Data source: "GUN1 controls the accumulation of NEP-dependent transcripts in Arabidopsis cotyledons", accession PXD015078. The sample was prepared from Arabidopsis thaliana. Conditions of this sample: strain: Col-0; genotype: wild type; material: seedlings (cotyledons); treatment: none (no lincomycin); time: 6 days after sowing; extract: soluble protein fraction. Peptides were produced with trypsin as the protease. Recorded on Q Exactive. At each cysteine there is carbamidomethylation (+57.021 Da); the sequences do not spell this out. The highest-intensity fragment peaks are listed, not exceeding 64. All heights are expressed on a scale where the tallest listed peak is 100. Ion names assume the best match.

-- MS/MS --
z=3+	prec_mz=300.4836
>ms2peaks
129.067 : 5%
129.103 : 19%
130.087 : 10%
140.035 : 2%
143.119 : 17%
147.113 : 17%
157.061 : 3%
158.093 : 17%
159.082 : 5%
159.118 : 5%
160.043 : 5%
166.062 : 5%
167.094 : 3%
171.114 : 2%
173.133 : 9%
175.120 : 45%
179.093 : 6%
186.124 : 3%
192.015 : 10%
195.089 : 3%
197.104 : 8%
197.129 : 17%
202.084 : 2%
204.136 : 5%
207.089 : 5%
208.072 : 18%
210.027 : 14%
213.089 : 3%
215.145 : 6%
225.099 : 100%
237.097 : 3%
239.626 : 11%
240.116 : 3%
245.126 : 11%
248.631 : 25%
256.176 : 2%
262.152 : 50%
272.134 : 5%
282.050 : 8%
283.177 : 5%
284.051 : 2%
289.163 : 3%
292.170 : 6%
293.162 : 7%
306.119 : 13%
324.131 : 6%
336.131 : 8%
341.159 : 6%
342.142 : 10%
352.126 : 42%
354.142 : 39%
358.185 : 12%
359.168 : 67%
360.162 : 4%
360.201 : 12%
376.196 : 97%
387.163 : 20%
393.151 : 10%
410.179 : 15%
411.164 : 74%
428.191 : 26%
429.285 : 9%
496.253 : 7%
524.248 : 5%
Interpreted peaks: 175.120 (y1 +R) | 262.152 (y2 +S) | 376.196 (y3 +N) | 225.099 (b2 +SH) | 354.142 (b3 +E) | 411.164 (b4 +G) | 524.248 (b5 +I) | 158.093 (y1-NH3) | 245.126 (y2-NH3) | 358.185 (y3-H2O) | 359.168 (y3-NH3) | 207.089 (b2-H2O) | 336.131 (b3-H2O) | 393.151 (b4-H2O) | 197.104 (a2) | 496.253 (a5) | 143.119 (internal-GI-CO) | 171.114 (internal-GI) | 202.084 (internal-NS) | 306.119 (internal-HEG-H2O) | 324.131 (internal-HEG)
Suggested sequence: SHEGINSR
ID confidence: very high, 99%
Modified residues: none; Formula: C35H58N14O14; Intensity explained: 60%; Backbone bonds with an ion: 6 of 7; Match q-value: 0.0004; Measured neutral mass: 898.429 Da; Order not shown by the fragments: S1-H2